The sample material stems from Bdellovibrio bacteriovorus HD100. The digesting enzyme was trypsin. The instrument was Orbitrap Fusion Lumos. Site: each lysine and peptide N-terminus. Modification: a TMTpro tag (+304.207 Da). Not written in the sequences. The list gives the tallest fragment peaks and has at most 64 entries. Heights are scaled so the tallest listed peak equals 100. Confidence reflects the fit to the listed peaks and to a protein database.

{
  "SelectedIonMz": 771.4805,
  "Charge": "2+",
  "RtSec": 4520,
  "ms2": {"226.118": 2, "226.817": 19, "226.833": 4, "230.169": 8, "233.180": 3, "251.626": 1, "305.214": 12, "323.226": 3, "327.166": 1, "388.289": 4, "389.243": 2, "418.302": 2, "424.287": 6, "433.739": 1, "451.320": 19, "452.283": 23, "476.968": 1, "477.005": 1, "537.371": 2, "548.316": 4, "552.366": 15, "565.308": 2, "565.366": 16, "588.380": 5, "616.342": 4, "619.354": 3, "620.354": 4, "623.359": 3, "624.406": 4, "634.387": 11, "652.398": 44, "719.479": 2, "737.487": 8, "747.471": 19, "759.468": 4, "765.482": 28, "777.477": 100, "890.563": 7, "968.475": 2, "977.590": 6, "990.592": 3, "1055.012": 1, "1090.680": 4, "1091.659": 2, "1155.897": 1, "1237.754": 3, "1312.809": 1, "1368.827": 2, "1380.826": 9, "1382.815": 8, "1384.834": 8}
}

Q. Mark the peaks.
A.
451.320 y(1) +K
552.366 y(2) +T
777.477 y(4) +PQ
389.243 y(4)^2
890.563 y(5) +I
977.590 y(6) +S
1090.680 y(7) +L
452.283 b(1) +F
565.366 b(2) +L
652.398 b(3) +S
765.482 b(4) +I
990.592 b(6) +PQ
759.468 y(4)-18
634.387 b(3)-18
747.471 b(4)-18
424.287 a(1)
537.371 a(2)
624.406 a(3)
737.487 a(4)
226.118 int(PQ)
327.166 int(PQT)
305.214 intact tag

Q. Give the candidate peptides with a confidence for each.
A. FLSIPQTK
Estimated confidence: confident, 99%
Other contenders: none

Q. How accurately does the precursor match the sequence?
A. Using the theoretical m/z of 771.4810, one obtains an error of -0.6 ppm.

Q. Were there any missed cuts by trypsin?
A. Missed cleavages: none.

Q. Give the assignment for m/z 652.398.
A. mz=652.398; ion=b(3); description=the first 3 residues (FLS), charge 1+

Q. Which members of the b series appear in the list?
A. b1, b2, b3, b4 and b6.